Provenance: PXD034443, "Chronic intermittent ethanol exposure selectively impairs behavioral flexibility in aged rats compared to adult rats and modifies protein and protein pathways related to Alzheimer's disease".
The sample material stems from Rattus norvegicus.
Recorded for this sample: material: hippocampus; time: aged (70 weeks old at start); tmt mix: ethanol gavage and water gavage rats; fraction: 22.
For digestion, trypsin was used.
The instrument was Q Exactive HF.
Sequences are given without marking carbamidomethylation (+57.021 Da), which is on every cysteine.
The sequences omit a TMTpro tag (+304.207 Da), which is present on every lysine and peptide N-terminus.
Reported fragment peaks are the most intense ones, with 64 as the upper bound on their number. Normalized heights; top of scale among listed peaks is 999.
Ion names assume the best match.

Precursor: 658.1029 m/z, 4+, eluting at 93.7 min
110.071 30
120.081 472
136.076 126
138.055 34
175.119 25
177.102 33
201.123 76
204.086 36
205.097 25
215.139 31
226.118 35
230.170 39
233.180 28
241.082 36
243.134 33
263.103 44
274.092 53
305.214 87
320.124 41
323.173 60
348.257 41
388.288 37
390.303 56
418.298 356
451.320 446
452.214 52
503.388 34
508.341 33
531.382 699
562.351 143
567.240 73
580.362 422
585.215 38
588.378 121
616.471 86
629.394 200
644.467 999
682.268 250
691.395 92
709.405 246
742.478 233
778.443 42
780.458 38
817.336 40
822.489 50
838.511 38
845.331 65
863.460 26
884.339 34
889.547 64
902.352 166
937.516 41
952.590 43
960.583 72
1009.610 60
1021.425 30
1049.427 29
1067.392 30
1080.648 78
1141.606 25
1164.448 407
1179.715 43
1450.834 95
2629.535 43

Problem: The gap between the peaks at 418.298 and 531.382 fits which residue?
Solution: The difference is 113.084, which corresponds to leucine or isoleucine (L/I), residue mass 113.084.

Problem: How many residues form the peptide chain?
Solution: Length: 17 residues.

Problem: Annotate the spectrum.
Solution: y1 +K (451.320), y2 +E (580.362), y3 +E (709.405), y4 +L (822.489), y5 +D (937.516), y7 +GF (1141.606), b1 +L (418.298), b2 +L (531.382), b3 +I (644.467), y2-H2O (562.351), y3-H2O (691.395), a1 (390.303), a2 (503.388), a3 (616.471), int(GF-CO) (177.102), int(GF) (205.097), int(LE-CO) (215.139), int(PQ) (226.118), int(LE) (243.134), int(FD) (263.103), int(GFD) (320.124), int(PPQ) (323.173), int(PPQE) (452.214), int(PPQED) (567.240), int(PQEDD) (585.215), int(PPQEDD) (682.268), immonium F (120.081), immonium Y (136.076), cleaved tag (305.214)

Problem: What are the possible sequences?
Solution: LLIPPQEDDYGFDLEEK (prob. 99%)